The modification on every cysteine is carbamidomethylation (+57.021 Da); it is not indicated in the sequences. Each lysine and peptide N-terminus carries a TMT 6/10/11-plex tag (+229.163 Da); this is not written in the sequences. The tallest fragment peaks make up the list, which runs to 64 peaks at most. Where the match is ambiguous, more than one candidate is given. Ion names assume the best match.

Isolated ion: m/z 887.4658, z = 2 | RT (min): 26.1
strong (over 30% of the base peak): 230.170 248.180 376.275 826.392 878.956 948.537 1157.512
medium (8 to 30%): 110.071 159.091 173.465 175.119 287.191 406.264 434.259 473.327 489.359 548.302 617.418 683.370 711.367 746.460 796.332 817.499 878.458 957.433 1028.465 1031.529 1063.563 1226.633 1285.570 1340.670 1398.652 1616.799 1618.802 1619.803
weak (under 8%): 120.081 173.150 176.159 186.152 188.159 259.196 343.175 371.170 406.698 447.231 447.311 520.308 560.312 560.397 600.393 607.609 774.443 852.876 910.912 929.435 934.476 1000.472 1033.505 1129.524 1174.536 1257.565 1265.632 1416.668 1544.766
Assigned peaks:
120.081 imm F
230.170 cleaved tag
259.196 a1
287.191 b1
376.275 y1
406.264 a2
434.259 b2
489.359 y2
520.308 a3
548.302 b3
600.393 y3-NH3
617.418 y3
683.370 a4
711.367 b4
746.460 y4
817.499 y5
826.392 b5
878.458 precursor-H2O^2
878.956 precursor-NH3^2
929.435 a6
948.537 y6
957.433 b6
1000.472 a7
1028.465 b7
1063.563 y7
1129.524 a8
1157.512 b8
1226.633 y8
1285.570 b9
1340.670 y9
1398.652 b10
Possible identities:
  GFNYDMAEQLK	very high, 99%
PTMs: only the fixed ones; Elemental formula: C74[13C]8H126N16[15N]2O23S; Calculated mass: 1772.9173 Da; Source protein: Putative chromatin structure remodeling complex protein (CTHT_0037900, G0S882); Location: 228-238

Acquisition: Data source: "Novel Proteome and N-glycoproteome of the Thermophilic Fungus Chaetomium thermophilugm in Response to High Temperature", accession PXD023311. Sample origin: Thermochaetoides thermophila. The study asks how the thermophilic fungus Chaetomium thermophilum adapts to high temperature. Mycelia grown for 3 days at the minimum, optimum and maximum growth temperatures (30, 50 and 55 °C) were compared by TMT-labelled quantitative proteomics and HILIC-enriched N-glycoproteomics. Sample conditions: strain: CGMCC 3.17990; material: mycelium; medium: CCM medium; time: 3 days growth; temperature: 30, 50 and 55 °C mixed in one TMT set; fraction: 1. Cleavage enzyme: trypsin. Instrument: Q Exactive Plus, HCD.